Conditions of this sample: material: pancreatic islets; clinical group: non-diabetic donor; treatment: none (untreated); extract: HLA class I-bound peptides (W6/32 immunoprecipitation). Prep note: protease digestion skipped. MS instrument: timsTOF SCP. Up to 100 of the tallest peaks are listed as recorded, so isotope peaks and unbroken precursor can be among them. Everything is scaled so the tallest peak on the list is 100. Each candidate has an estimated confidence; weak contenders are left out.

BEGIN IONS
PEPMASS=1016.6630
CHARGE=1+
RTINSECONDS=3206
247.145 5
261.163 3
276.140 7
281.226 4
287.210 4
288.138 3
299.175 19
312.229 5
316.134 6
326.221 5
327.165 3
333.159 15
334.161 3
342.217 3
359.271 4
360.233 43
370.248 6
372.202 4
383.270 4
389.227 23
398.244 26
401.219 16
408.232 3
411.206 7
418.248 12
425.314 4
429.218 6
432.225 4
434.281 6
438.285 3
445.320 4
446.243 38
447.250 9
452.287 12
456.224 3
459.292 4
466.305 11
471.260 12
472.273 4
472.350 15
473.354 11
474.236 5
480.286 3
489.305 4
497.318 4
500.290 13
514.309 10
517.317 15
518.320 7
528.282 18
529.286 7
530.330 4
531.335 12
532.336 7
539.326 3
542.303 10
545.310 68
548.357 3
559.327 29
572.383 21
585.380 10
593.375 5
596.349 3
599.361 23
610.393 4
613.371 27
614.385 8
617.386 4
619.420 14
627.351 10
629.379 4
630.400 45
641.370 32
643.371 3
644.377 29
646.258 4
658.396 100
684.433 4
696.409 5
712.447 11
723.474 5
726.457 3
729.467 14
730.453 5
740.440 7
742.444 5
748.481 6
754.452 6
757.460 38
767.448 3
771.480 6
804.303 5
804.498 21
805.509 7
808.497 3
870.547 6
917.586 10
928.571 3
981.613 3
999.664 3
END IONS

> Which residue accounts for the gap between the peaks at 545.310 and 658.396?
Difference 113.086, in line with leucine or isoleucine (L/I) (residue mass 113.084).

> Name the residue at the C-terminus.
Lysine, K.

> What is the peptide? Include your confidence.
VLGQFLVLK
Posterior probability: 99%

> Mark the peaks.
359.271 = y3+; 472.350 = y4+; 619.420 = y5+; 804.498 = y7+; 917.586 = y8+; 398.244 = b4+; 545.310 = b5+; 658.396 = b6+; 757.460 = b7+; 870.547 = b8+; 730.453 = y6-NH3+; 528.282 = b5-NH3+; 641.370 = b6-NH3+; 740.440 = b7-NH3+; 370.248 = a4+; 517.317 = a5+; 630.400 = a6+; 729.467 = a7+; 299.175 = internal LGQ; 333.159 = internal GQF; 360.233 = internal FLV; 446.243 = internal LGQF; 334.161 = internal GQF M+1; 447.250 = internal LGQF M+1; 518.320 = a5+ M+1; 529.286 = b5-NH3+ M+1; 805.509 = y7+ M+1

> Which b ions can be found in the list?
b4, b5, b6, b7 and b8.